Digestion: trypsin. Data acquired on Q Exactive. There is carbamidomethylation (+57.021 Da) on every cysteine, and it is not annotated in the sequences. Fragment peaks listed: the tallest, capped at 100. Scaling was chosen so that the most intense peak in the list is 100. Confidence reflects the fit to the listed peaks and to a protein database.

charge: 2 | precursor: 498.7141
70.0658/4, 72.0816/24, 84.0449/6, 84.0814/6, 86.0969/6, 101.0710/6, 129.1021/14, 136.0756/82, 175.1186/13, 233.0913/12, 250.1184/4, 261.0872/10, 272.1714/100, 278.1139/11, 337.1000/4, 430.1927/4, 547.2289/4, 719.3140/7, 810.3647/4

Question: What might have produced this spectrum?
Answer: YNTACDPR
Estimated confidence: 0.99

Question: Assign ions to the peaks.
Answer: y(1) (175.1186), y(2) (272.1714), y(4) (547.2289), y(6) (719.3140), b(2) (278.1139), b(2)-NH3 (261.0872), a(2) (250.1184), immonium P (70.0658), immonium Y (136.0756)

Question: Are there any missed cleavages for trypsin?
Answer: No, none.

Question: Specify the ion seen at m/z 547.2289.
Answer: At m/z 547.2289: y(4), corresponding to the last 4 residues (CDPR), charge 1+.

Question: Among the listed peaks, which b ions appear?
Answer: b2.

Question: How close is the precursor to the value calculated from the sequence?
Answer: With a calculated m/z of 498.7138, the error comes to +0.6 ppm.